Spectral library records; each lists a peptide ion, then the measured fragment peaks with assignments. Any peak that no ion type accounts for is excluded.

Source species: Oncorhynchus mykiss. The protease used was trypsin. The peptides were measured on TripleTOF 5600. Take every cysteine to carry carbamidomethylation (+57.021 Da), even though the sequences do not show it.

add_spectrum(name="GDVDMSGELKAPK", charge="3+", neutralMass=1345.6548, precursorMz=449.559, ms2=[(215.10, 14, "int. DV"), (219.08, 23, "int. MS"), (242.19, 4, "int. LK"), (244.17, 13, "y2+"), (247.08, 10, "int. DM"), (272.12, 11, "b3+"), (274.10, 5, "int. SGE"), (315.20, 11, "y3+"), (387.15, 8, "b4+"), (443.30, 7, "y4+"), (443.89, 2, "parent-NH3+++"), (518.19, 4, "b5+"), (529.27, 6, "y10-H2O++"), (529.76, 5, "y10-NH3++"), (556.38, 12, "y5+"), (685.43, 5, "y6+"), (724.44, 2, "y7-H2O+"), (742.45, 32, "y7+"), (829.47, 82, "y8+"), (960.52, 37, "y9+"), (1075.54, 100, "y10+"), (1156.61, 2, "y11-H2O+"), (1174.61, 70, "y11+")])
Reliability: very high, 99%

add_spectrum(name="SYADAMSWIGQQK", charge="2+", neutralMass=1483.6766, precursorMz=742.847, ms2=[(223.11, 100, "a2+"), (437.17, 29, "b4+"), (443.22, 17, "y4-NH3+"), (460.25, 47, "y4+"), (508.20, 17, "b5+"), (573.33, 23, "y5+"), (759.42, 19, "y6+"), (846.44, 29, "y7+"), (959.49, 13, "y8-H2O+"), (977.49, 63, "y8+"), (1163.56, 18, "y10+")])
Reliability: very high, 99%

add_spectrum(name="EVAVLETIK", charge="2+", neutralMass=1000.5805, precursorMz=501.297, ms2=[(201.12, 32, "a2+"), (211.11, 3, "b2-H2O+"), (215.14, 4, "int. TI"), (229.12, 11, "b2+"), (260.20, 6, "y2+"), (282.15, 10, "b3-H2O+"), (300.16, 5, "b3+"), (361.25, 13, "y3+"), (381.21, 10, "b4-H2O+"), (428.26, 4, "y8-NH3++"), (472.28, 6, "y4-H2O+"), (490.29, 24, "y4+"), (603.37, 100, "y5+"), (702.44, 40, "y6+"), (773.48, 72, "y7+")])
Reliability: very high, 99%

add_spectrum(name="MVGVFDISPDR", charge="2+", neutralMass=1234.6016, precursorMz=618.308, ms2=[(203.12, 33, "a2+"), (231.12, 16, "b2+"), (256.17, 2, "int. VGV"), (288.14, 27, "b3+"), (304.17, 3, "int. GVF"), (359.21, 15, "a4+"), (370.17, 7, "y3-NH3+"), (387.21, 8, "b4+"), (456.22, 3, "y4-H2O+"), (457.21, 9, "y4-NH3+"), (474.23, 25, "y4+"), (587.32, 34, "y5+"), (702.34, 29, "y6+"), (831.42, 5, "b8-H2O+"), (849.41, 100, "b8+"), (931.47, 3, "y8-NH3+"), (948.47, 11, "y8+"), (1005.51, 75, "y9+"), (1104.57, 9, "y10+")])
Reliability: very high, 99%